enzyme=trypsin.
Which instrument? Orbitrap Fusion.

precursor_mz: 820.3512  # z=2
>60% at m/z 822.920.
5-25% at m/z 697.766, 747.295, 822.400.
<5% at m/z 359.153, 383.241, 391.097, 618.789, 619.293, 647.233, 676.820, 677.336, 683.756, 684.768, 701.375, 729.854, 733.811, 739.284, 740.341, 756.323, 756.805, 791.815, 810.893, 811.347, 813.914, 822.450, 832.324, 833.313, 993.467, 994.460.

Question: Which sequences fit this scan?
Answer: GAC[Carbamidomethyl]DDKGQMYMHVK [0.99]

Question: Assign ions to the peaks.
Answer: 383.241 y3 +HVK; 677.336 y5 +YM; 993.467 y8 +GQM; 618.789 y10^2 +DK; 756.323 y12^2 +C[Carbamidomethyl]D; 647.233 b6; 832.324 b8 +GQ; 697.766 b12^2; 747.295 b13^2 +V; 811.347 precursor-H2O^2

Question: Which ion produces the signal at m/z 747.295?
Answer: Peak m/z 747.295 -> b13^2: the first 13 residues (GACDDKGQMYMHV), charge 2+.